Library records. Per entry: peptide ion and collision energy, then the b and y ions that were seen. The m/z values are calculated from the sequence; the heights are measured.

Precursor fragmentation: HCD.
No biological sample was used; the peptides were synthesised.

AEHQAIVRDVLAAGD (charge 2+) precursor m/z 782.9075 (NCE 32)
134.045 26 y1
191.066 34 y2
262.103 26 y3
338.146 66 b3
466.204 29 b4
510.765 35 b9(2+)
560.299 100 b10(2+)
616.841 59 b11(2+)
650.326 26 b6
652.359 60 b12(2+)
682.868 38 y13(2+)
687.878 36 b13(2+)
716.389 23 b14(2+)
915.489 34 y9
1028.573 30 y10
1227.669 59 y12

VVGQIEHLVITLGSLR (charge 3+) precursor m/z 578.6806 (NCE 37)
175.119 17 y1
199.144 36 b2
256.166 2 b3
288.203 4 y2
375.235 6 y3
380.240 2 y7(2+)
382.208 5 b7(2+)
432.257 50 y4
438.751 4 b8(2+)
497.308 2 b5
545.341 30 y5
554.846 25 y10(2+)
619.367 5 y11(2+)
646.388 67 y6
675.909 4 y12(2+)
739.938 2 y13(2+)
759.472 83 y7
763.410 11 b7
768.449 49 y14(2+)
817.983 12 y15(2+)
858.541 100 y8
876.494 19 b8
971.625 69 y9
975.562 9 b9
1088.646 2 b10
1108.684 42 y10
1237.726 25 y11
1350.810 6 y12

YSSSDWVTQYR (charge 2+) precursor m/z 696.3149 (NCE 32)
175.119 18 y1
251.103 35 b2
338.135 2 b3
338.182 20 y2
426.722 2 y6(2+)
466.241 19 y3
540.194 6 b5
567.289 100 y4
666.357 78 y5
726.273 3 b6
825.341 1 b7
852.436 84 y6
967.463 36 y7
1054.495 36 y8
1141.527 69 y9
1228.559 38 y10

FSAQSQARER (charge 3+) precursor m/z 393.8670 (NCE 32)
175.119 18 y1
235.108 4 b2
304.162 3 y2
330.183 2 y5(2+)
373.699 10 y6(2+)
437.728 16 y7(2+)
473.247 57 y8(2+)
516.763 100 y9(2+)
531.300 2 y4
659.358 1 y5
746.390 4 y6
876.432 3 b8